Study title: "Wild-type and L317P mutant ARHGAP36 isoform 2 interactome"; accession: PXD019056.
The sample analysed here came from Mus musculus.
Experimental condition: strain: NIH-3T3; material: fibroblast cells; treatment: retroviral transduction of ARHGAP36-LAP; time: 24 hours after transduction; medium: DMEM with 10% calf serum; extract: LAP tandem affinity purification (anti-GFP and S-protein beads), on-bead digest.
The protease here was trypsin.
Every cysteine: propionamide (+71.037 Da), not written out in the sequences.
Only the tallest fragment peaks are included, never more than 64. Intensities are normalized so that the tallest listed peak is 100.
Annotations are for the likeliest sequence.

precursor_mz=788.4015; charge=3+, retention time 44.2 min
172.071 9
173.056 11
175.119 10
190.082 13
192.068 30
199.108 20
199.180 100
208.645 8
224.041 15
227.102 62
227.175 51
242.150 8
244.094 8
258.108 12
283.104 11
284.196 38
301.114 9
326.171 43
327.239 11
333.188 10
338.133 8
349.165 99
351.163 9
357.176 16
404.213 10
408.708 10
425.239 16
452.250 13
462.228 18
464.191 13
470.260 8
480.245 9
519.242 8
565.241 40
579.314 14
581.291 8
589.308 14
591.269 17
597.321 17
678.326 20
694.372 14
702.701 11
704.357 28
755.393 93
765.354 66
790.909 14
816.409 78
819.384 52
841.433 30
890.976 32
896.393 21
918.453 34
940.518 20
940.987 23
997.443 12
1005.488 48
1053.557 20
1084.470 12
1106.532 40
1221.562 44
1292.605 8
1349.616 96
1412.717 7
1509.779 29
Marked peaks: 755.393: y13++, 816.409: y7, 326.171: internal PEV, 890.976: y16++, 841.433: y15++, 1509.779: y13, 1053.557: y19++, 940.518: y17++, 597.321: internal PEKEI, 425.239: internal PEVV, 357.176: internal LDQ, 790.909: y14++, 694.372: internal PPEKEI, 452.250: internal PPEK, 258.108: b3, 702.701: y19+++, 408.708: y7++, 404.213: y3, 519.242: y4, 581.291: internal PPEKE, 1412.717: y12
Proposed peptide: GAEPEVVTAPPEKEIPSLDQEK
Probability correct: 90%
PTMs: none
Molecular formula: C103H167N25O38
Calculated monoisotopic mass: 2362.1904 Da
Mass error: -3.3 ppm
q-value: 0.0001
Protein match: Latent-transforming growth factor beta-binding protein 1 (Ltbp1, Q8CG19)
Protein positions: 786-807
Observed mass: 2362.183 Da
Order not shown by the fragments: G1-E3, P4-E5, P11-I15, P16-L18, Q20-K22
Probably co-isolated: ILGADTSVDLEETGR, charge 2, m/z 788.39; its peaks: 175.119: y1, 227.175: b2, 284.196: b3, 333.188: y3, 462.228: y4, 470.260: b5, 591.269: y5, 704.357: y6, 819.384: y7, 918.453: y8, 1005.488: y9, 1106.532: y10, 1221.562: y11, 1349.616: y13